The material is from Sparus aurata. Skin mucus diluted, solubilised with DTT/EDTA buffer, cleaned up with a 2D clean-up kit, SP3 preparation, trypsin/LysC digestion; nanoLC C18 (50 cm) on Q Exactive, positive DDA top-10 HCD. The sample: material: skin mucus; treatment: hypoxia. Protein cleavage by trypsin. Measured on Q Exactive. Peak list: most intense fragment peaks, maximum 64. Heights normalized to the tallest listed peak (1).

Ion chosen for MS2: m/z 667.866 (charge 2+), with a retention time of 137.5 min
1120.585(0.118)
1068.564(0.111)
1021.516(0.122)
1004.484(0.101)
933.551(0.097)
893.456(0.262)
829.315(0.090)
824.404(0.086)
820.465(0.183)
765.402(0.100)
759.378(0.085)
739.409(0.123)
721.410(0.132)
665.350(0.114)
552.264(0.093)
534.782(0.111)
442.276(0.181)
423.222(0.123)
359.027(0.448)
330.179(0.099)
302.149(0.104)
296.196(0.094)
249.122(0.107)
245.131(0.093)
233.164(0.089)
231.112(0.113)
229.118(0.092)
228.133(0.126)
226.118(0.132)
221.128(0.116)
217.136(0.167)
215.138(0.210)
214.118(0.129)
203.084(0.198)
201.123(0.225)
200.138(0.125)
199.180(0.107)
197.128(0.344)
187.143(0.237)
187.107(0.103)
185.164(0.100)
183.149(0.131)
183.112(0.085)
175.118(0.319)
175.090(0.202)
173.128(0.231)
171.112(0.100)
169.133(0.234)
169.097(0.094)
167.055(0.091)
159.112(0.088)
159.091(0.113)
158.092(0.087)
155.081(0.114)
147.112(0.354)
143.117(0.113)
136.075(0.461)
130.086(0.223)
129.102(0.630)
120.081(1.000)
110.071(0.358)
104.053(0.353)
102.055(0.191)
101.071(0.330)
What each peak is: y1 +K at 147.112, y3 +FE at 423.222, y4 +E at 552.264, y5 +L at 665.350, y7 +DI at 893.456, y8 +Q at 1021.516, y9 +V at 1120.585, b2 +IT at 215.138, y1-H2O at 129.102, y1-NH3 at 130.086, y8-NH3 at 1004.484, b2-H2O at 197.128, b3-H2O at 296.196, a2 at 187.143, imm(Q) at 101.071, imm(E) at 102.055, imm(F) at 120.081
Sequences that fit:
- ITVQDILEFEK (prob. 0.99)
PTMs: none; Chemical formula: C61H99N13O20; Calculated mass: 1333.7129 Da; Share of listed intensity explained: 39%; Protein: DnaJ homolog subfamily C member 9 (dnajc9, A0A671YXV6); Taxon: Sparus aurata; Residues the ladder does not order: I1-T2, D5-I6, F9-E10